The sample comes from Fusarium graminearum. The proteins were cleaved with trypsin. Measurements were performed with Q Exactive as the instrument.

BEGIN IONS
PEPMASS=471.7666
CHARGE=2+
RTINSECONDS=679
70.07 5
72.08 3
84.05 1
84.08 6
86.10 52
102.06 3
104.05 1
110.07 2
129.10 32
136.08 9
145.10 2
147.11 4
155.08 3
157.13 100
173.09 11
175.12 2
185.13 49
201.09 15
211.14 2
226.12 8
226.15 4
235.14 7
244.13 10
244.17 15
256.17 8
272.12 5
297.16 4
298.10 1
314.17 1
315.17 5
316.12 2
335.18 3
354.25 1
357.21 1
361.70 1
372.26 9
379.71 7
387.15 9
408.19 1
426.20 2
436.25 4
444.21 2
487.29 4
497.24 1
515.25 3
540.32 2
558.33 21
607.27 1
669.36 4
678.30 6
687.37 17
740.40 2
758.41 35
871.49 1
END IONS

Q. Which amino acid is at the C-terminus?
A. K, that is, lysine.

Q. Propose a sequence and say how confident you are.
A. ALAEADKPK
Reliability: firm, 99%
Other possibilities: n/a

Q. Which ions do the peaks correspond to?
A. 147.11 is y1 +K; 244.17 is y2 +P; 372.26 is y3 +K; 487.29 is y4 +D; 558.33 is y5 +A; 687.37 is y6 +E; 758.41 is y7 +A; 379.71 is y7^2; 871.49 is y8 +L; 436.25 is y8^2; 185.13 is b2 +AL; 256.17 is b3 +A; 129.10 is y1-18; 226.15 is y2-18; 354.25 is y3-18; 235.14 is y4-18^2; 540.32 is y5-18; 669.36 is y6-18; 335.18 is y6-18^2; 740.40 is y7-18; 157.13 is a2; 173.09 is int(AE-28); 201.09 is int(AE); 244.13 is int(DK); 272.12 is int(AEA); 298.10 is int(EAD-18); 314.17 is int(LAE); 315.17 is int(ADK); 316.12 is int(EAD); 387.15 is int(AEAD); 444.21 is int(EADK); 70.07 is Imm-P; 84.05 is Imm-E-18; 84.08 is Imm-K-17; 86.10 is Imm-L/I; 102.06 is Imm-E

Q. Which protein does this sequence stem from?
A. Calnexin (FUG_LOCUS145561, A0A2H3FE63, Gibberella zeae), residues 438 to 446.

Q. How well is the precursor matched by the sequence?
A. We calculate m/z 471.7664, so the error is +0.5 ppm.

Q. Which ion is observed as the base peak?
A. m/z: 157.13 | Ion: a2 | Description: the first 2 residues (AL), charge 1+, minus CO